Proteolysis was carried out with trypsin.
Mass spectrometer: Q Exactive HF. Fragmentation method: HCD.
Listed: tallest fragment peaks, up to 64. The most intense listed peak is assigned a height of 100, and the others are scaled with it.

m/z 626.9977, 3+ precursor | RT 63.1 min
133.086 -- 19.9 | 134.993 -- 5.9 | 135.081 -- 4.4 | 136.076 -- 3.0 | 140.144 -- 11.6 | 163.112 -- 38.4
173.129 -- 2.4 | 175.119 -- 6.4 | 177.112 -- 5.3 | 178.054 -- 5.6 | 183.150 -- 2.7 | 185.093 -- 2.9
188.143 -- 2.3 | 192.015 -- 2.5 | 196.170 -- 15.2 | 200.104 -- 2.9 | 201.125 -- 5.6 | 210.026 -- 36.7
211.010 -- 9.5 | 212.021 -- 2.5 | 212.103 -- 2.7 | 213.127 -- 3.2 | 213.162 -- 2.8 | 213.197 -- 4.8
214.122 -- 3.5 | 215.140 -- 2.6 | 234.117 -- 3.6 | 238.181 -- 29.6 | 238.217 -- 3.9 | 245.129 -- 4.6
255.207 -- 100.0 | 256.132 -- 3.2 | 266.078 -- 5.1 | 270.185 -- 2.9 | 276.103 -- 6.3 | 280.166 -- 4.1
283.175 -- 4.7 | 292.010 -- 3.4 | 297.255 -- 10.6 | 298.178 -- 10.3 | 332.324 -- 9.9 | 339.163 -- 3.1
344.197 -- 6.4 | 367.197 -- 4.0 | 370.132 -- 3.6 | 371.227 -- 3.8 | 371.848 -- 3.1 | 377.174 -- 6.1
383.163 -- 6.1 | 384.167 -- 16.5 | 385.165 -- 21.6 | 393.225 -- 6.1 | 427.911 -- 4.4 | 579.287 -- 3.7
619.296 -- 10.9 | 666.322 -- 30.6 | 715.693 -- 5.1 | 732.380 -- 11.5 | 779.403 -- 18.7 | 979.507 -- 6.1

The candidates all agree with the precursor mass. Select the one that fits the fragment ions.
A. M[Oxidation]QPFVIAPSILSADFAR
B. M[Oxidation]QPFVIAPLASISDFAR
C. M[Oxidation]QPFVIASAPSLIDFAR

It is A, M[Oxidation]QPFVIAPSILSADFAR. Matched b and y ions by option: 9 for A, 6 for B and 5 for C.

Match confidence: confident, 99%
Peaks accounted for: y1 (175.119), b2-CH4SO (212.103), b2 (276.103), y3 (393.225), y5 (579.287), b5 (619.296), y6 (666.322), b6 (732.380), y7 (779.403), y9 (979.507)